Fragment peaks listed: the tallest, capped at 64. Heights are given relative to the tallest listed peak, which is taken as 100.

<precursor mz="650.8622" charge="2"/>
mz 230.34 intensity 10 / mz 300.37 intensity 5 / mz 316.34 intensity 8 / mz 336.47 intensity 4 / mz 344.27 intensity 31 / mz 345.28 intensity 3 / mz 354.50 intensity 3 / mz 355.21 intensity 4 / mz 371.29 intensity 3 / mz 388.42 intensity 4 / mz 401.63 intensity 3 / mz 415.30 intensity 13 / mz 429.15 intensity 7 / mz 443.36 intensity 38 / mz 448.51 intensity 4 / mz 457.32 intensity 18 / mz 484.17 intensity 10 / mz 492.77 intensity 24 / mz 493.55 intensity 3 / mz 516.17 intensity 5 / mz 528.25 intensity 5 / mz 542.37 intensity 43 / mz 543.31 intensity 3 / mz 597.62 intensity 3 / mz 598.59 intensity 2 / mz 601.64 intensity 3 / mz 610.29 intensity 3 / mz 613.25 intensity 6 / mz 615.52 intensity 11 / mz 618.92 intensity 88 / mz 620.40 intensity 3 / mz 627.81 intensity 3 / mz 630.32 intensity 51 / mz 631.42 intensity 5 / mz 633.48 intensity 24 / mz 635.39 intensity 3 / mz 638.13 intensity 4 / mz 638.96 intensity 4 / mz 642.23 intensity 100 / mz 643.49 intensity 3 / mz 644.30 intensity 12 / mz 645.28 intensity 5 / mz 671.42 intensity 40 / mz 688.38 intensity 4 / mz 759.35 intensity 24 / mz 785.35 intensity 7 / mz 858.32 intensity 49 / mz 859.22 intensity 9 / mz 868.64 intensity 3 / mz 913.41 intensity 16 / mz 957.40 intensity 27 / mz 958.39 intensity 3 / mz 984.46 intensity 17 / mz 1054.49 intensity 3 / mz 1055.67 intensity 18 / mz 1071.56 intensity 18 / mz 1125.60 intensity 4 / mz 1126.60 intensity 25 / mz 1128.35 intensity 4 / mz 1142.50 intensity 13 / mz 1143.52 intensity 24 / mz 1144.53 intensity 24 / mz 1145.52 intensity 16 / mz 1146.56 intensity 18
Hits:
  [TMT6plex]-NVVENQAAAR	firm
Modifications: a TMT 6/10/11-plex tag on the N-terminus; Elemental formula: C51[13C]4H94N17[15N]O18; Monoisotopic mass: 1299.7098 Da; Share of listed intensity explained: 57%; Cleavages seen: 9 of 9; Source protein: Next to BRCA1 gene 1 protein (Nbr1, P97432); Location: 97-106; Organism: Mus musculus; Measured neutral mass: 1299.710 Da; Residues whose order the peaks leave open: none
Fragment matches: 316.34: a(1); 344.27: b(1); 388.42: y(4); 415.30: a(2); 443.36: b(2); 516.17: y(5); 542.37: b(3); 543.31: b(3) isotope; 613.25: y(6)-NH3; 630.32: y(6); 631.42: y(6) isotope; 642.23: precursor-H2O++; 643.49: a(4); 671.42: b(4); 759.35: y(7); 785.35: b(5); 858.32: y(8); 859.22: y(8) isotope; 913.41: b(6); 957.40: y(9); 958.39: y(9) isotope; 984.46: b(7); 1055.67: b(8); 1126.60: b(9)

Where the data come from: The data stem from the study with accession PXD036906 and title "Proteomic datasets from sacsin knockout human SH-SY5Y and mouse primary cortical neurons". Sample source (organism): Mus musculus. Lysates acetone precipitated, reduced, alkylated, trypsin digested, TMT labelled and mixed, high pH reversed-phase fractionated into 24 concatenated fractions; nanoLC C18 on Orbitrap Fusion Lumos in SPS-MS3 mode. Protein digestion was performed with trypsin. Fragmentation by CID. Fragment masses are of low resolution, good to about 0.5 m/z.